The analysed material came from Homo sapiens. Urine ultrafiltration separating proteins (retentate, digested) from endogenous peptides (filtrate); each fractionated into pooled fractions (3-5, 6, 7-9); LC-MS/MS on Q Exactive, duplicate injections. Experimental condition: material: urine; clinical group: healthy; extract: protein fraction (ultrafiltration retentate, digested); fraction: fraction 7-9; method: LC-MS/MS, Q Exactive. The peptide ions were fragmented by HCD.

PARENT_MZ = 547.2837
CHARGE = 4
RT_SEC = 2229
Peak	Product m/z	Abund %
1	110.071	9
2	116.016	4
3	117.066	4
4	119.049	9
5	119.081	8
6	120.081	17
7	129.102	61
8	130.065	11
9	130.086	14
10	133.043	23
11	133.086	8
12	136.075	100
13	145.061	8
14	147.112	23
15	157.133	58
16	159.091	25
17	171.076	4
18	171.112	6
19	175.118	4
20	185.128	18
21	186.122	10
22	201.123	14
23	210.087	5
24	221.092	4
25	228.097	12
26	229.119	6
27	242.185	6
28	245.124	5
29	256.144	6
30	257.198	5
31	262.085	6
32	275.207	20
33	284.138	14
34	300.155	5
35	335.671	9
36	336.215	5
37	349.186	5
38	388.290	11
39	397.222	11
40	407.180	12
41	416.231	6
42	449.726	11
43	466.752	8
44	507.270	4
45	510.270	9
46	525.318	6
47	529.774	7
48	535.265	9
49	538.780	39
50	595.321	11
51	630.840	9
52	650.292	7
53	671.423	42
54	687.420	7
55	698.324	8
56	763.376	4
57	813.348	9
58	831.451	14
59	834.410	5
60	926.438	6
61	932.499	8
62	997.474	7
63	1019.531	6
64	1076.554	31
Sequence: YGKWYN(deam)LAIGSTC(cam)PWLKK - 99%
Calculated mass: 2185.1030 Da; Precursor error: +1.2 ppm; Intensity explained: 84%; Bond coverage: 15 of 17; Protein: Protein AMBP (AMBP, P02760); Precursor neutral mass: 2185.106 Da
Peaks accounted for: 147.112 (y1), 275.207 (y2), 388.290 (y3), 671.423 (y5), 336.215 (y5^2), 831.451 (y6), 416.231 (y6^2), 932.499 (y7), 466.752 (y7^2), 1019.531 (y8), 510.270 (y8^2), 1076.554 (y9), 538.780 (y9^2), 595.321 (y10^2), 630.840 (y11^2), 221.092 (b2), 349.186 (b3), 535.265 (b4), 698.324 (b5), 813.348 (b6), 407.180 (b6^2), 926.438 (b7), 997.474 (b8), 129.102 (y1-H2O), 130.086 (y1-NH3), 257.198 (y2-H2O), 529.774 (y9-H2O^2), 507.270 (a4), 117.066 (internal-GS-CO), 145.061 (internal-GS), 157.133 (internal-LA-CO), 171.112 (internal-IG), 185.128 (internal-LA), 186.122 (internal-GK), 201.123 (internal-N(deam)L-CO), 229.119 (internal-N(deam)L), 242.185 (internal-LK), 256.144 (internal-PW-CO), 262.085 (internal-TC(cam)), 284.138 (internal-PW), 300.155 (internal-N(deam)LA), 397.222 (internal-PWL), 525.318 (internal-PWLK), 133.043 (Imm-C(cam)), 136.075 (Imm-Y), 159.091 (Imm-W)